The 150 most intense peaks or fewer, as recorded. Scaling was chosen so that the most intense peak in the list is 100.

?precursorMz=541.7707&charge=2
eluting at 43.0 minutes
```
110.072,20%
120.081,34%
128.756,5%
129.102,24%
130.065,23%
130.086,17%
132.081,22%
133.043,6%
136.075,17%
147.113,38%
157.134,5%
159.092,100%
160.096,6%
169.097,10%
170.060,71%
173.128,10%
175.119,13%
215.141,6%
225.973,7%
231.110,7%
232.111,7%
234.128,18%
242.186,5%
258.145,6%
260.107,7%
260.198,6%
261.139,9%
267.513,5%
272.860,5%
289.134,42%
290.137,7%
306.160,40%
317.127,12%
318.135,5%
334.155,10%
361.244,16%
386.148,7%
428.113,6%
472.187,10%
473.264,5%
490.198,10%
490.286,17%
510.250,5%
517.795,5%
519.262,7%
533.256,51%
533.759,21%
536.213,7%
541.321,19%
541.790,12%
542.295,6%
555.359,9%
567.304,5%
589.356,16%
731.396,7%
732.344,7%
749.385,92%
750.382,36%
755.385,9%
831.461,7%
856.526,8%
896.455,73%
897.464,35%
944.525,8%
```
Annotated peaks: y1 +K at 147.11; y2 +I at 260.20; y3 +T at 361.24; y4 +E at 490.29; y5 +V at 589.36; y6 +C(+57.02) at 749.39; y7 +F at 896.46; b2 +WF at 334.16; y1-H2O at 129.10; y1-NH3 at 130.09; y2-H2O at 242.19; y4-NH3 at 473.26; a2 at 306.16; precursor-NH3 2+ at 533.26; int. TI at 215.14; int. C(+57.02)V-CO at 232.11; int. C(+57.02)V at 260.11; int. C(+57.02)VET at 490.20; immonium F at 120.08; immonium C(cam) at 133.04; immonium W at 159.09; immonium W isotope at 160.10; precursor-NH3 2+ isotope at 533.76; y6 isotope at 750.38; y7 isotope at 897.46
Peptide call: WFC(+57.02)VETIK (confident)
Modifications: carbamidomethylation on C3
Chemical formula: C51H75N11O13S
Calculated mass: 1081.5267 Da
Precursor error: +0.2 ppm
Intensity explained: 59%
Cleavages seen: 7 of 7
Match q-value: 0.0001
Residues the ladder does not order: none

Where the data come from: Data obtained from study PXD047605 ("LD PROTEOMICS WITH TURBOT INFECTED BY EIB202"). The analysed material came from Scophthalmus maximus. Sample details: material: liver lipid droplets; time: 48 hours post-injection; treatment: PBS injection (control). Protease for the digest: trypsin. MS/MS on Q Exactive HF, fragmentation by HCD.